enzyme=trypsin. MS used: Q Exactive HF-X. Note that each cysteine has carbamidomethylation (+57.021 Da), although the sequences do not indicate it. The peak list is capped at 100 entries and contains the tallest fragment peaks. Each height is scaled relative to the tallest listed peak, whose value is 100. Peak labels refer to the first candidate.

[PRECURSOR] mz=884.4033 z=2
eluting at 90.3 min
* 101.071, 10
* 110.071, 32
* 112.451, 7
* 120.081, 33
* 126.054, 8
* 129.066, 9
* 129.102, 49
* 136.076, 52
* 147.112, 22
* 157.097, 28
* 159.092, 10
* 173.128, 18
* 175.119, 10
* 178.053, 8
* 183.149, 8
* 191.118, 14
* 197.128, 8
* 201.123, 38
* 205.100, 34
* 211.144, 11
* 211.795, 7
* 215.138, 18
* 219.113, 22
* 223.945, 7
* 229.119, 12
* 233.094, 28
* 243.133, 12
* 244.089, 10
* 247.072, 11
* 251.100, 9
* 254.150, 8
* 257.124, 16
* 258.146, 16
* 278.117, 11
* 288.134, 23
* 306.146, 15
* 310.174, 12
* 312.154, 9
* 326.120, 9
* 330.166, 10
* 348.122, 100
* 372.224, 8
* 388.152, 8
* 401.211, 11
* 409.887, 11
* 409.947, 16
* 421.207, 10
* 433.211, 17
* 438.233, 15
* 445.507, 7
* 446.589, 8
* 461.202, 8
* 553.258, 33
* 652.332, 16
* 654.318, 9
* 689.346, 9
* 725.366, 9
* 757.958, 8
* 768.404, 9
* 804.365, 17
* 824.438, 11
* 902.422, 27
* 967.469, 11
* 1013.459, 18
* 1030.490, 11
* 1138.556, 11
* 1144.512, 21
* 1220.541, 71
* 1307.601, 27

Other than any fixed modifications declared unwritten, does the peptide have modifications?
No reportable modification.

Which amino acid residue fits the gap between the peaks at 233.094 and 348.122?
The match is aspartate (D): gap 115.028, residue mass 115.027.

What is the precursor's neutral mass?
Taking the proton mass 1.00728 off the m/z and then multiplying by 2 gives 1766.792 Da.

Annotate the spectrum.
[(147.11, "y1"), (310.17, "y2"), (438.23, "y3"), (553.26, "y4"), (652.33, "y5"), (902.42, "y7"), (1030.49, "y8"), (1144.51, "y9"), (1307.60, "y10"), (233.09, "b2"), (348.12, "b3"), (461.20, "b4"), (129.10, "y1-H2O"), (421.21, "y3-NH3"), (1013.46, "y8-NH3"), (205.10, "a2"), (433.21, "a4"), (101.07, "Imm-Q"), (136.08, "Imm-Y")]

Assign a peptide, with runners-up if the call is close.
1. TMDIYNQSYVDQYK	0.90

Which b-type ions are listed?
b2, b3 and b4.

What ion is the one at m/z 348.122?
Ion: b3. m/z: 348.122. Corresponds to the first 3 residues (TMD), charge 1+.

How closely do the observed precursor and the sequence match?
Calculated m/z: 884.3984; error: +5.6 ppm.